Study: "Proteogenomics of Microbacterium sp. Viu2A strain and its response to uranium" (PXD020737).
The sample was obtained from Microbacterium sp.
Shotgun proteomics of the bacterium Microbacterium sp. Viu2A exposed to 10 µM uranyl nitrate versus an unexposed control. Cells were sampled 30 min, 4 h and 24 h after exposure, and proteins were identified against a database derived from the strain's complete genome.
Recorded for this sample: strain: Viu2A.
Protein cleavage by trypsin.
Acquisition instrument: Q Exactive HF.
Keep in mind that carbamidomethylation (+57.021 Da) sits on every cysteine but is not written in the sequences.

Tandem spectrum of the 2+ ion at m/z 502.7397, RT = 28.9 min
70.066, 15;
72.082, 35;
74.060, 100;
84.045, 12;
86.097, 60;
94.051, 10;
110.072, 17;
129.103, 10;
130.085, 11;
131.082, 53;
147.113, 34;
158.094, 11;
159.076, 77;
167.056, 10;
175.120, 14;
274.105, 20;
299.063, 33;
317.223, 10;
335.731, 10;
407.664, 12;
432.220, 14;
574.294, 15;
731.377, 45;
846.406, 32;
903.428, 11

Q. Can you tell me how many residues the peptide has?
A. The peptide has 10 residues.

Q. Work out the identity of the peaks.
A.
147.113	y1 +K
317.223	y3 +AV
731.377	y7
846.406	y8 +D
903.428	y9 +G
159.076	b2 +TG
274.105	b3 +D
129.103	y1-H2O
130.085	y1-NH3
74.060	a1
131.082	a2
70.066	imm. P
72.082	imm. V
84.045	imm. E-H2O

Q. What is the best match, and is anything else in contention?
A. TGDGPMEAVK, near certain

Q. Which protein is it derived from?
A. DUF3117 domain-containing protein (DC432_09990, A0A2T7WEI2, Microbacterium testaceum), residues 8 to 17 (not unique: other genes encoding it, 2).

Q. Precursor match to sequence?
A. The calculated m/z comes out at 502.7395, for an error of +0.4 ppm.